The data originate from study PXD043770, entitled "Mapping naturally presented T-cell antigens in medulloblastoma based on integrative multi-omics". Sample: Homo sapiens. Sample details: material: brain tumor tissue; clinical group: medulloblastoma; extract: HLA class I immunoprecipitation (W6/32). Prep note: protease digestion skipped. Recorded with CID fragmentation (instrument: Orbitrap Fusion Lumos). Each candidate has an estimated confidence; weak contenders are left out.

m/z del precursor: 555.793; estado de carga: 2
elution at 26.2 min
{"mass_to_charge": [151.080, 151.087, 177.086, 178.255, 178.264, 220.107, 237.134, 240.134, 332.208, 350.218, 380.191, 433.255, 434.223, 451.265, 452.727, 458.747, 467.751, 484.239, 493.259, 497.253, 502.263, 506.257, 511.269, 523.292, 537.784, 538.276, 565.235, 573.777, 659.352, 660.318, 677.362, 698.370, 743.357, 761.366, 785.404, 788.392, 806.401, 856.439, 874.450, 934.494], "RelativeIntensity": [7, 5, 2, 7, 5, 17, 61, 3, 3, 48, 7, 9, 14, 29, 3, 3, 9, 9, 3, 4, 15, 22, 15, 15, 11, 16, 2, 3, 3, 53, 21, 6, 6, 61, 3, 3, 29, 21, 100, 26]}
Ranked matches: {"VHLTPEEKSA": "99%"}
Mods: none
Bond coverage: 8 of 9
Taxon: Homo sapiens
Precursor neutral mass: 1109.571 Da
Residues the ladder does not order: P5-E6
Peak annotations: 177.086 [y2] | 434.223 [y4] | 660.318 [y6] | 761.366 [y7] | 874.450 [y8] | 506.257 [y9++] | 237.134 [b2] | 350.218 [b3] | 451.265 [b4] | 677.362 [b6] | 806.401 [b7] | 934.494 [b8] | 467.751 [b8++] | 511.269 [b9++] | 743.357 [y7-H2O] | 856.439 [y8-H2O] | 497.253 [y9-H2O++] | 332.208 [b3-H2O] | 433.255 [b4-H2O] | 659.352 [b6-H2O] | 788.392 [b7-H2O] | 458.747 [b8-H2O++] | 502.263 [b9-H2O++] | 484.239 [PEEK internal]